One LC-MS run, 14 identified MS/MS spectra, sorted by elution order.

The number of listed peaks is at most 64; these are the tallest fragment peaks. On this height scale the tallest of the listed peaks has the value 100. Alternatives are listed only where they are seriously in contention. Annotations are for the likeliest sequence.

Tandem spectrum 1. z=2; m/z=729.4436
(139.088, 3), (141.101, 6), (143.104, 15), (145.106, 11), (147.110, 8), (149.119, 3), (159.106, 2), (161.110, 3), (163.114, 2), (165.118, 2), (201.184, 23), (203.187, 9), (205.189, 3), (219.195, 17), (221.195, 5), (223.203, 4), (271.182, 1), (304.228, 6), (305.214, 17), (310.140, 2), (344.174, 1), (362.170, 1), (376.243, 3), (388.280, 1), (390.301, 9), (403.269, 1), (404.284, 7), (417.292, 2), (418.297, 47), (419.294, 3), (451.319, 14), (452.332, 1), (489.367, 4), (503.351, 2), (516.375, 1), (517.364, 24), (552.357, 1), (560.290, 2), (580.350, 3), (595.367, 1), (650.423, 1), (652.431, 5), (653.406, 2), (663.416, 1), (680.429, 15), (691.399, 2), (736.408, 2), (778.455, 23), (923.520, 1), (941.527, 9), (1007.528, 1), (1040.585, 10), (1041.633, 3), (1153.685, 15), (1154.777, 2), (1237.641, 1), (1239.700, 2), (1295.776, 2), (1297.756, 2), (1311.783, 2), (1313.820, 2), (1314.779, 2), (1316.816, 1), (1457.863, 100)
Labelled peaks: 451.32 y1 +K[+304.2054] | 580.35 y2 +E | 778.46 y4 +PT | 941.53 y5 +Y | 1040.59 y6 +V | 418.30 b1 +[+304.2054]-I | 517.36 b2 +V | 680.43 b3 +Y | 923.52 y5-18 | 390.30 a1 | 489.37 a2 | 652.43 a3 | 362.17 internal YPT | 305.21 whole tag
Peptide matches:
1. [+304.2054]-IVYPTEK[+304.2054] 95%
Mods: an iTRAQ 8-plex tag on the N-terminus and an iTRAQ 8-plex tag on K7 | Error: -1.7 ppm | Backbone bonds with an ion: 5 of 6

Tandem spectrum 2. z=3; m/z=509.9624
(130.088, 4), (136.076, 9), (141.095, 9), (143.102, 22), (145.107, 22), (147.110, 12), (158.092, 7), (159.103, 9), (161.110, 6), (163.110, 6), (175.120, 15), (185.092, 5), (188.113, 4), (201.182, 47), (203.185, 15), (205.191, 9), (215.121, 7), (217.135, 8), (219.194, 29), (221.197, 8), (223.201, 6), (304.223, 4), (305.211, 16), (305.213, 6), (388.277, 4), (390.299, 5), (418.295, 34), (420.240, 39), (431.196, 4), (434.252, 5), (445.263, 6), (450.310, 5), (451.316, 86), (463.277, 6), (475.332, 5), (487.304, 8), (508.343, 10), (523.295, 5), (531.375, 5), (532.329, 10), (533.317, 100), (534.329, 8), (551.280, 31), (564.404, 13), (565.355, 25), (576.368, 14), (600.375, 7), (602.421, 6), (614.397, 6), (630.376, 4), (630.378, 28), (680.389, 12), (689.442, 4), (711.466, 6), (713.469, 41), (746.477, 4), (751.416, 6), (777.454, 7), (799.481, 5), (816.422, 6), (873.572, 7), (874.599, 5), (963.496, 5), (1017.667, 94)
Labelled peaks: 451.32 y1 +K[+304.2054] | 508.34 y2 +G | 565.36 y3 +G | 680.39 y4 +D | 751.42 y5 +A | 418.30 b1 +[+304.2054]-L | 533.32 b2 +D | 630.38 b3 +P | 777.45 b4 +F | 963.50 b6 +AD | 390.30 a1 | 305.21 whole tag
Peptide matches:
1. [+304.2054]-LDPFADGGK[+304.2054] 90%
Mods: an iTRAQ 8-plex tag on the N-terminus and an iTRAQ 8-plex tag on K9 | Error: +6.5 ppm | Backbone bonds with an ion: 8 of 8

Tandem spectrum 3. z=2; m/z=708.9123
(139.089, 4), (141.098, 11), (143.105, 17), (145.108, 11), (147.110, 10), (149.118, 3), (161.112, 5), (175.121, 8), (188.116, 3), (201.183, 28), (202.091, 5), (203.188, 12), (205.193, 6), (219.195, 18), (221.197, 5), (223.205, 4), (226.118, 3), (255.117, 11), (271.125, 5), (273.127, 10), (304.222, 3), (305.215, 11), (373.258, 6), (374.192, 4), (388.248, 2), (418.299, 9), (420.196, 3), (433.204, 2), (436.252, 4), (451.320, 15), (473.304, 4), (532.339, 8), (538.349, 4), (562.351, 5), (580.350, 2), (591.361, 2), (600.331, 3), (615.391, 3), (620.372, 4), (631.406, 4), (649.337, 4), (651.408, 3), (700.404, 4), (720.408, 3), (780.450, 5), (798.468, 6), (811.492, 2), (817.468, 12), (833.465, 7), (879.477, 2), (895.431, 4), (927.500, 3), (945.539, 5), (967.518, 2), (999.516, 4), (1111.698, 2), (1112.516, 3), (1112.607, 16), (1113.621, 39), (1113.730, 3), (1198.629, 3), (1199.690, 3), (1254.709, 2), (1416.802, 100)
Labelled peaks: 451.32 y1 +K[+304.2054] | 538.35 y2 +S | 999.52 y6 | 418.30 b1 +[+304.2054]-L | 532.34 b2 +N | 631.41 b3 +V | 879.48 b5 +C[+45.9877]V | 700.40 p-17^2
Peptide matches:
1. [+304.2054]-LNVC[+45.9877]VSK[+304.2054] 90%
Mods: an iTRAQ 8-plex tag on the N-terminus, methylthio (MMTS) blocking on C4 and an iTRAQ 8-plex tag on K7 | Error: +0.7 ppm | Backbone bonds with an ion: 5 of 6

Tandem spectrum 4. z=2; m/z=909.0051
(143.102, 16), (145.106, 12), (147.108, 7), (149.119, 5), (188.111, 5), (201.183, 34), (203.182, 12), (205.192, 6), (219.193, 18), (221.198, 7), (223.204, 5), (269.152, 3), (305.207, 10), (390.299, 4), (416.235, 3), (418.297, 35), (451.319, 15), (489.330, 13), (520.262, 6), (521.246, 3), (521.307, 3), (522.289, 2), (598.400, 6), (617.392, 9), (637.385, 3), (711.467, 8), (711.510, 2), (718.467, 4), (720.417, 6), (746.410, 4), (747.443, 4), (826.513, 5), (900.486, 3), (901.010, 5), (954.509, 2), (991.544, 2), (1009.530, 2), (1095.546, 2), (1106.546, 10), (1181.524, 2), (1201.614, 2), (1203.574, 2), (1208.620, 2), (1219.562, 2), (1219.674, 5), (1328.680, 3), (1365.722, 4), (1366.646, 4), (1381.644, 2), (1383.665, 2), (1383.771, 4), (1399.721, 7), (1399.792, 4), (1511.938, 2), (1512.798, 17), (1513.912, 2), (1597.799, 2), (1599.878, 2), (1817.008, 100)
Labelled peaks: 451.32 y1 +K[+304.2054] | 711.47 y3 +LF | 1328.68 y8 | 1399.72 y9 +A | 418.30 b1 +[+304.2054]-L | 489.33 b2 +A | 617.39 b3 +Q | 1106.55 b7 | 1201.61 b8-18 | 390.30 a1 | 900.49 p-17^2 | 1817.01 p
Peptide matches:
1. [+304.2054]-LAQENMDLFK[+304.2054] 99%
Mods: an iTRAQ 8-plex tag on the N-terminus and an iTRAQ 8-plex tag on K10 | Error: -3.2 ppm | Backbone bonds with an ion: 5 of 9

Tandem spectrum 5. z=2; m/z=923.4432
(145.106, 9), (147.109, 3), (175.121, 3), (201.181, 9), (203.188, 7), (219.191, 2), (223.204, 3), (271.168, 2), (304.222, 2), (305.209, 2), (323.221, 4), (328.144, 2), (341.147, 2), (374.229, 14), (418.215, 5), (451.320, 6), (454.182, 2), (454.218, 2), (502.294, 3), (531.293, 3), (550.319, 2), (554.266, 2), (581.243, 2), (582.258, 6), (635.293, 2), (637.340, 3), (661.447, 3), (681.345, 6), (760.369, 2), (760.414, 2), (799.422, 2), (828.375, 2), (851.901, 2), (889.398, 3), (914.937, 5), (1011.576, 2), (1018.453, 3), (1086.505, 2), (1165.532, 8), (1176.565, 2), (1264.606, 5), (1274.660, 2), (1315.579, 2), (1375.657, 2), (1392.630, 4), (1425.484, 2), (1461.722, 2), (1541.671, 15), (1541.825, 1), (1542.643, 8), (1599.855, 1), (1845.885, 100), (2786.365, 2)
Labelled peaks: 175.12 y1 +R | 418.22 y4 +GGE | 531.29 y5 +I | 760.41 y7 +TQ | 1165.53 y10 +FEE | 1264.61 y11 +V | 454.22 b1 +[+304.2054]-C[+45.9877] | 582.26 b2 +Q | 681.35 b3 +V | 1086.51 b6 +FEE | 1315.58 b8 +TQ | 1375.66 y12-17 | 554.27 a2 | 914.94 p-17^2 | 1845.89 p
Peptide matches:
1. [+304.2054]-C[+45.9877]QVFEETQIGGER 99%
Mods: an iTRAQ 8-plex tag on the N-terminus and methylthio (MMTS) blocking on C1 | Error: +0.8 ppm | Backbone bonds with an ion: 7 of 12

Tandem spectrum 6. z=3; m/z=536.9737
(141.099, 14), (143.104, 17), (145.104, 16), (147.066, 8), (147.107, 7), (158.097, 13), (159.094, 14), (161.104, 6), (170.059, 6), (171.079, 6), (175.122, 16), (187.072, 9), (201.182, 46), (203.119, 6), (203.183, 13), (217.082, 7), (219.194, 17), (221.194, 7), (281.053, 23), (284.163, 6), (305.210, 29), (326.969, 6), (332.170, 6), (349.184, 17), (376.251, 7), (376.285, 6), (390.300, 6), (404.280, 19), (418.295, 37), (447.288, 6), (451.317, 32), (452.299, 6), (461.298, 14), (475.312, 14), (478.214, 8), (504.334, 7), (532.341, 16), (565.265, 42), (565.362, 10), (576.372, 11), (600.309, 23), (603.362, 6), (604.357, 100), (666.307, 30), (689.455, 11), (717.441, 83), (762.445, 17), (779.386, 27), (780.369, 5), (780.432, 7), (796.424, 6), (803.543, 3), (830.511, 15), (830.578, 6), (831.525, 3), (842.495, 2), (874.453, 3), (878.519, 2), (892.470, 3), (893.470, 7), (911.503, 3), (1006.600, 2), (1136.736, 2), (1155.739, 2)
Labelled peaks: 175.12 y1 +R | 349.18 y3 +SS | 565.27 y5 +SE | 666.31 y6 +T | 779.39 y7 +L | 892.47 y8 +I | 418.30 b1 +[+304.2054]-L | 475.31 b2 +G | 604.36 b3 +E | 717.44 b4 +L | 874.45 y8-18 | 390.30 a1 | 576.37 a3 | 187.07 internal GE | 217.08 internal SE | 305.21 whole tag
Peptide matches:
1. [+304.2054]-LGELILTSESSR 99%
Mods: an iTRAQ 8-plex tag on the N-terminus | Error: -2.8 ppm | Backbone bonds with an ion: 9 of 11

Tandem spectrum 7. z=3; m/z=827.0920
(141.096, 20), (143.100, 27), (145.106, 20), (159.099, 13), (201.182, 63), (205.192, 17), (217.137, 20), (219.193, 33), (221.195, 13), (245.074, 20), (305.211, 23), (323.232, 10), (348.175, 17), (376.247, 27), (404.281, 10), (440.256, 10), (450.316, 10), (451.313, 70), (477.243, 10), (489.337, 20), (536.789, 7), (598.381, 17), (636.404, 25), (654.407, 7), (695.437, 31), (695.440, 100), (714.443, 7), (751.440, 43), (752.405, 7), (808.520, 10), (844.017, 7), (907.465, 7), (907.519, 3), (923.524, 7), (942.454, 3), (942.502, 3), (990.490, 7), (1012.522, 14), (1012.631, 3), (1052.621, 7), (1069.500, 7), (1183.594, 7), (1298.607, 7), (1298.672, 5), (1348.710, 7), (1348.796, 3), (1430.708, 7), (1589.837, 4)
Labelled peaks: 451.31 y1 +K[+304.2054] | 598.38 y2 +F | 695.44 y3 +P | 808.52 y4 +L | 376.25 b1 +[+304.2054]-A | 489.34 b2 +L | 636.40 b3 +F | 751.44 b4 +D | 1012.52 b6 +FN | 1183.59 b8 +GN | 1298.61 b9 +D | 245.07 internal DE | 305.21 whole tag
Peptide matches:
1. [+304.2054]-ALFDFNGNDEEDLPFK[+304.2054] 99%
Mods: an iTRAQ 8-plex tag on the N-terminus and an iTRAQ 8-plex tag on K16 | Error: +0.5 ppm | Backbone bonds with an ion: 11 of 15

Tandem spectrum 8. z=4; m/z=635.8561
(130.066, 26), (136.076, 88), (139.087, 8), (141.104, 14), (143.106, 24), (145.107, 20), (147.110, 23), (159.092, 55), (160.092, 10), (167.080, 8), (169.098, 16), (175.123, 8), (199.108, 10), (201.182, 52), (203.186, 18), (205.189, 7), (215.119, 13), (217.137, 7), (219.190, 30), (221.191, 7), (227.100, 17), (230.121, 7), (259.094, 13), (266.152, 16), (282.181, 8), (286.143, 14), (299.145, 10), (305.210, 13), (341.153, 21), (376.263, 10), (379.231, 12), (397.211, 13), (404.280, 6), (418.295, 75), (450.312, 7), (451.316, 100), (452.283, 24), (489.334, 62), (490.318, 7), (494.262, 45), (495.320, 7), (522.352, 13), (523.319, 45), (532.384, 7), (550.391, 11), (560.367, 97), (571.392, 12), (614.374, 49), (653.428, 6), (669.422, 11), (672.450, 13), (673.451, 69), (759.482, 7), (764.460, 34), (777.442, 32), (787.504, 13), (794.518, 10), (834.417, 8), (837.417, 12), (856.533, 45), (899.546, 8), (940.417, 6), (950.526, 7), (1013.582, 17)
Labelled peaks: 451.32 y1 +K[+304.2054] | 614.37 y2 +Y | 777.44 y3 +Y | 418.30 b1 +[+304.2054]-L | 489.33 b2 +A | 560.37 b3 +A | 673.45 b4 +L | 899.55 b6 +PE | 1013.58 b7 +N | 169.10 internal PA | 199.11 internal PE-28 | 227.10 internal PE | 282.18 internal ALP | 379.23 internal PPAI | 136.08 immonium Y | 159.09 immonium W | 305.21 whole tag
Peptide matches:
1. [+304.2054]-LAALPENPPAIDWAYYK[+304.2054] 99%
Mods: an iTRAQ 8-plex tag on the N-terminus and an iTRAQ 8-plex tag on K17 | Error: +0.7 ppm | Backbone bonds with an ion: 9 of 16

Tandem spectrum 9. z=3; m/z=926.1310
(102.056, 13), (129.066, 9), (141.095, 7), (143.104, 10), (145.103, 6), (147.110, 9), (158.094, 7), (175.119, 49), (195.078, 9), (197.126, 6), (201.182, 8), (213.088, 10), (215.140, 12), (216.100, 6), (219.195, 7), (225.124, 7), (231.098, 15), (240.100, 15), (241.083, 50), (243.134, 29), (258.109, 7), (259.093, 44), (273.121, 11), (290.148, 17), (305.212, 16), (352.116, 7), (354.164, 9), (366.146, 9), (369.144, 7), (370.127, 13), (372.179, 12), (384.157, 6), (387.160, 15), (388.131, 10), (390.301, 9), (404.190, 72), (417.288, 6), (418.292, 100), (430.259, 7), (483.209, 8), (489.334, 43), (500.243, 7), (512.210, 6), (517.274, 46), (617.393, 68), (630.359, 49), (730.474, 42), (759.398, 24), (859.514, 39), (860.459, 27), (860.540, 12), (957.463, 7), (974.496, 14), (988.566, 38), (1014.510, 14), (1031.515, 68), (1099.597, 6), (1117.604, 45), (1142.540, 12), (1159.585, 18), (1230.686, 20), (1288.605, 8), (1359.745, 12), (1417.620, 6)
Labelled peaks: 175.12 y1 +R | 290.15 y2 +D | 404.19 y3 +N | 517.27 y4 +I | 630.36 y5 +L | 759.40 y6 +E | 860.46 y7 +T | 974.50 y8 +N | 1031.52 y9 +G | 1159.59 y10 +Q | 1288.61 y11 +E | 418.29 b1 +[+304.2054]-I | 489.33 b2 +A | 617.39 b3 +Q | 730.47 b4 +L | 859.51 b5 +E | 988.57 b6 +E | 1117.60 b7 +E | 1230.69 b8 +L | 1359.75 b9 +E | 158.09 y1-17 | 273.12 y2-17 | 387.16 y3-17 | 500.24 y4-17 | 957.46 y8-17 | 1142.54 y10-17 | 1099.60 b7-18 | 390.30 a1 | 213.09 internal TE-18 | 215.14 internal LE-28 | 216.10 internal NT | 225.12 internal LE-18 | 231.10 internal TE | 240.10 internal EQ-18 | 241.08 internal EE-18 | 243.13 internal LE | 258.11 internal EQ | 259.09 internal EE | 354.16 internal LEE-18 | 372.18 internal LEE | 102.06 immonium E | 305.21 whole tag
Peptide matches:
1. [+304.2054]-IAQLEEELEEEQGNTELINDR 99%
Mods: an iTRAQ 8-plex tag on the N-terminus | Error: -0.2 ppm | Backbone bonds with an ion: 20 of 20

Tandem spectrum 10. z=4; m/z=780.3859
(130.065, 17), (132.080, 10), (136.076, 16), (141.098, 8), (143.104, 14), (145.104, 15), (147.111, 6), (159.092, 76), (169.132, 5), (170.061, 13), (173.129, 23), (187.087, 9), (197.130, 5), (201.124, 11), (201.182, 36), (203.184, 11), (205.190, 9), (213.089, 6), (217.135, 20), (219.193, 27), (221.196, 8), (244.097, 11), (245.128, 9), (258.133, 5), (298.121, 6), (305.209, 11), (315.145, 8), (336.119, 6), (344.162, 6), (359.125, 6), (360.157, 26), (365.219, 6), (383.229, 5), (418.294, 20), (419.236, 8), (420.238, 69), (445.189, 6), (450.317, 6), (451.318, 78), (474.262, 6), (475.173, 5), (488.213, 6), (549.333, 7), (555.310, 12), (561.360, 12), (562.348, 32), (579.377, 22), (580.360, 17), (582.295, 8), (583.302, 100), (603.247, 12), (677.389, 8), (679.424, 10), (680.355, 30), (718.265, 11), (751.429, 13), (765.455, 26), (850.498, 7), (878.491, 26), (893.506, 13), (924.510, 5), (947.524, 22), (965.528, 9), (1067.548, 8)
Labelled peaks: 451.32 y1 +K[+304.2054] | 579.38 y2 +Q | 765.46 y3 +W | 383.23 y3^2 | 893.51 y5 +GA | 420.24 b1 +[+304.2054]-D | 583.30 b2 +Y | 680.36 b3 +P | 878.49 b5 +VV | 965.53 b6 +S | 562.35 y2-17 | 555.31 a2 | 850.50 a5 | 169.13 internal PV-28 | 173.13 internal SI-28 | 197.13 internal PV | 201.12 internal SI | 217.14 internal PF-28 | 245.13 internal PF | 315.15 internal WQ | 360.16 internal DPF | 445.19 internal SIED | 488.21 internal PFDQ | 718.27 internal PFDQDD | 136.08 immonium Y | 159.09 immonium W
Peptide matches:
1. [+304.2054]-DYPVVSIEDPFDQDDWGAWQK[+304.2054] 90%
Mods: an iTRAQ 8-plex tag on the N-terminus and an iTRAQ 8-plex tag on K21 | Error: -1.2 ppm | Backbone bonds with an ion: 9 of 20

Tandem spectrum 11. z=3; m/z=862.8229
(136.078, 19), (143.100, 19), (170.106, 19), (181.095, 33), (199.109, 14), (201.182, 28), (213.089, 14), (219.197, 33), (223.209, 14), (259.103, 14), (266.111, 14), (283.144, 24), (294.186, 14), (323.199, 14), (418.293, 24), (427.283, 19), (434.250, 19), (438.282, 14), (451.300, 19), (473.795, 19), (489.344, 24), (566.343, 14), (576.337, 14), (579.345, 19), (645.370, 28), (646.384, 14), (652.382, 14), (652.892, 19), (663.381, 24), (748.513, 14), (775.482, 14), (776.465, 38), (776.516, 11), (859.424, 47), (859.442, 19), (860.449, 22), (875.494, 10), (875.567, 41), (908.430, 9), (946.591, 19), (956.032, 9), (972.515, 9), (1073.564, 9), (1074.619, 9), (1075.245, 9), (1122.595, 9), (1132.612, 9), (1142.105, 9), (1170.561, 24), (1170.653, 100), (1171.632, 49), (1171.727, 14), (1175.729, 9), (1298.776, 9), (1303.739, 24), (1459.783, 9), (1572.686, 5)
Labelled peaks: 859.44 y8 | 972.52 y9 +L | 1073.56 y10 +T | 418.29 b1 +[+304.2054]-I | 663.38 b4 +ASS | 776.47 b5 +I | 946.59 b7 +VA | 1303.74 b11
Peptide matches:
1. [+304.2054]-IASSIVAQTAGIPTLPWSGSGLR 90%
Mods: an iTRAQ 8-plex tag on the N-terminus | Error: -0.6 ppm | Backbone bonds with an ion: 8 of 22

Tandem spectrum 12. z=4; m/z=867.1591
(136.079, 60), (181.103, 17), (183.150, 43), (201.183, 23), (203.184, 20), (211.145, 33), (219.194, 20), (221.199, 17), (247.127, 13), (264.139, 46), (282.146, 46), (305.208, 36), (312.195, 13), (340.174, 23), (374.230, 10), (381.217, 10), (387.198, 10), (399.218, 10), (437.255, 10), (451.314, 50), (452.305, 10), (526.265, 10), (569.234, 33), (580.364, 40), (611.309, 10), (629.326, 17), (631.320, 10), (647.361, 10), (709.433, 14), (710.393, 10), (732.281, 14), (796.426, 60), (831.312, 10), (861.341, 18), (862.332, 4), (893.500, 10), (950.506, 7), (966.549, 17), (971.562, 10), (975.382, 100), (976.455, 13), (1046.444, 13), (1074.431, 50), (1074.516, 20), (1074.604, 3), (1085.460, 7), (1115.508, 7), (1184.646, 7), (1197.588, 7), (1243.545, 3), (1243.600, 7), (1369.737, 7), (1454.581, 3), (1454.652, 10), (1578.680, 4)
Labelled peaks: 451.31 y1 +K[+304.2054] | 580.36 y2 +E | 796.43 y4 +SE | 966.55 y6 +GL | 1243.60 y9 +GAC[+45.9877] | 569.23 b2 +[+304.2054]-C[+45.9877]D | 861.34 b4 +YE | 975.38 b5 +N | 1454.65 b10-18
Peptide matches:
1. [+304.2054]-C[+45.9877]DYENVPTTVFTPLEYGAC[+45.9877]GLSEEK[+304.2054] 90%
Mods: an iTRAQ 8-plex tag on the N-terminus, methylthio (MMTS) blocking on C1, methylthio (MMTS) blocking on C19 and an iTRAQ 8-plex tag on K25 | Error: -1.1 ppm | Backbone bonds with an ion: 8 of 24

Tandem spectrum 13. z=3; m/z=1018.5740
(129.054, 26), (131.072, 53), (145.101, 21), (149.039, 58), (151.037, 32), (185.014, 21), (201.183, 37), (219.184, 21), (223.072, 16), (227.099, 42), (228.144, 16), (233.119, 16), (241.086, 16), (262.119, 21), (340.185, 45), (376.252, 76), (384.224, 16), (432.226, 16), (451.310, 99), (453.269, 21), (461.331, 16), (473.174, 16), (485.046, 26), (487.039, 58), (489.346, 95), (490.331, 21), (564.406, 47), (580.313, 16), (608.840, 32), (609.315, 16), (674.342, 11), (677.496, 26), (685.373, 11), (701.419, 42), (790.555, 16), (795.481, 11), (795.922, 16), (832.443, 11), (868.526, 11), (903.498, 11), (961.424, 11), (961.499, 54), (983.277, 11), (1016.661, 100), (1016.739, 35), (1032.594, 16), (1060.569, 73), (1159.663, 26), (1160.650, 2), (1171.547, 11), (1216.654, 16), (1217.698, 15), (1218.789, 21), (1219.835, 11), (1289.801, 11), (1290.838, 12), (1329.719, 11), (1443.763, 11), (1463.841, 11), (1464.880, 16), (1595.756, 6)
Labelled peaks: 451.31 y1 +K[+304.2054] | 564.41 y2 +L | 677.50 y3 +L | 790.56 y4 +L | 1016.66 y6 +PE | 1289.80 y9 +ATT | 1463.84 y11 +SS | 376.25 b1 +[+304.2054]-A | 701.42 b4 +LPD | 832.44 b5 +M | 961.50 b6 +E | 1060.57 b7 +V | 1216.65 b9 +VG | 1329.72 b10 +L | 1443.76 b11 +N | 461.33 a2 | 340.19 internal PEL | 384.22 internal VGLN | 432.23 internal GLNF | 453.27 internal PELL
Peptide matches:
1. [+304.2054]-ALPDMEVVGLNFSSATTPELLLK[+304.2054] 99%
Mods: an iTRAQ 8-plex tag on the N-terminus and an iTRAQ 8-plex tag on K23 | Error: +0.7 ppm | Backbone bonds with an ion: 15 of 22

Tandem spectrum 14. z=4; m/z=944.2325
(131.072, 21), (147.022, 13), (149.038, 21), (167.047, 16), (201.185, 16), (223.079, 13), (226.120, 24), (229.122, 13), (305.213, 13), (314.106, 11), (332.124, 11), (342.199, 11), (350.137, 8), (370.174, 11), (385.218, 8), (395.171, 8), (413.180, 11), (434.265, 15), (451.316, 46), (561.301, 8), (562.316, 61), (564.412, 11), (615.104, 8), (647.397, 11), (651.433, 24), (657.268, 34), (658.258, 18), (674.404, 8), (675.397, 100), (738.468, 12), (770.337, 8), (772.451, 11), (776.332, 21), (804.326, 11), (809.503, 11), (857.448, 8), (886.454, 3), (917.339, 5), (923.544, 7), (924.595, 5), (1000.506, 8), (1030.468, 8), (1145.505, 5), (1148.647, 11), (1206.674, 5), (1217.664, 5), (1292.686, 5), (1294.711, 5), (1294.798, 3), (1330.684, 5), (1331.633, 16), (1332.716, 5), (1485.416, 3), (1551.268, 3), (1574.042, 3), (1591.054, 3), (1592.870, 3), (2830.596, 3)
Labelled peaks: 451.32 y1 +K[+304.2054] | 564.41 y2 +L | 651.43 y3 +S | 738.47 y4 +S | 809.50 y5 +A | 923.54 y6 +N | 1148.65 y8 +PQ | 1292.69 y10 +SG | 562.32 b2 +[+304.2054]-EQ | 675.40 b3 +L | 772.45 b4 +P | 1331.63 b9 | 647.40 a3 | 226.12 internal PQ | 332.12 internal DFS-18 | 342.20 internal LLD | 350.14 internal DFS | 370.17 internal SGPQ | 305.21 whole tag
Peptide matches:
1. [+304.2054]-EQLPPMSEDFLLDALSEDFSGPQNASSLK[+304.2054] 90%
Mods: an iTRAQ 8-plex tag on the N-terminus and an iTRAQ 8-plex tag on K29 | Error: +1.1 ppm | Backbone bonds with an ion: 12 of 28

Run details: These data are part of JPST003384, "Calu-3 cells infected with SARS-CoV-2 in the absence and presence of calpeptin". Sample: Homo sapiens. Cell lysate proteins digested and fractionated (apparently cation exchange, CEX fractions); 85 min LC gradient on a TripleTOF 5600. Conditions of this sample: strain: Calu-3; material: cells. The proteins underwent trypsin digestion. Note that the instrument was TripleTOF 5600.